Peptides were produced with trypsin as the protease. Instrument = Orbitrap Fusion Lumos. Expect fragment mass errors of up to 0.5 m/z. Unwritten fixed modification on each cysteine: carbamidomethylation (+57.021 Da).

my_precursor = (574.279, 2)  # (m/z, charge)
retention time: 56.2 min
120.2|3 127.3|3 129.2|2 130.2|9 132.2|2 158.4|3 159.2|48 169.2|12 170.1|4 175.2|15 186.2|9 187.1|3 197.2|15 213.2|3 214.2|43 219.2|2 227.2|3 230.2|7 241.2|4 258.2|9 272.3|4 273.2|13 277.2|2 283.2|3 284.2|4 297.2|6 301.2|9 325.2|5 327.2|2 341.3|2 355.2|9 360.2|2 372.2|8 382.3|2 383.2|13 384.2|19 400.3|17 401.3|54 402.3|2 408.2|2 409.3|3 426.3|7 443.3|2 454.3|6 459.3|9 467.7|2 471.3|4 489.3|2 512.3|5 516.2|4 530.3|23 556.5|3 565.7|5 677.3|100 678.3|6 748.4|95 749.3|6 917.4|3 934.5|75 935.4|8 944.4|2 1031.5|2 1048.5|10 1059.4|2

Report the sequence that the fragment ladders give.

The neutral mass of the precursor (m/z 574.279, 2+) is 1146.543 Da.

y series (read from the C-terminus; start 19.018, water plus a proton):
y1 175.2: +156.2 = R
y3 401.3: +226.1 = a gap (could be E + P, or L/I + L/I, in either order)
y4 530.3: +129.0 = E
y5 677.3: +147.0 = F
y6 748.4: +71.1 = A
y7 934.5: +186.1 = W
y8 1048.5: +114.0 = N
Subtracting the last y ion from MH+: 99.1 = V

b ladder, read from the N-terminal end, beginning with a proton (1.007):
b2 214.2: +213.2 = a gap (could be G + R, or N + V, in either order)
b3 400.3: +186.1 = W
b4 471.3: +71.0 = A

So far the sequence reads VNWAFE[226.1]R, with masses in place of the unread parts.

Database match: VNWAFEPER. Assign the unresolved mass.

PE accounts for the 226.1 gap (calc. 226.095).
Whole peptide: calculated 1146.546 Da, measured 1146.543.

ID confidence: almost certain
Labelled peaks:
ion	m/z
y1 +R	175.2
y3 +PE	401.3
y4 +E	530.3
y5 +F	677.3
y6 +A	748.4
y7 +W	934.5
y7++	467.7
y8 +N	1048.5
b2 +VN	214.2
b3 +W	400.3
b4 +A	471.3
y3-NH3	384.2
y4-H2O	512.3
y7-NH3	917.4
y8-NH3	1031.5
b2-NH3	197.2
b3-H2O	382.3
b4-NH3	454.3
a2	186.2
a3	372.2
a4	443.3
b3-NH3 or y3-H2O	383.2
imm F	120.2
imm W	159.2
y3 isotope	402.3
y5 isotope	678.3
y6 isotope	749.3
y7 isotope	935.4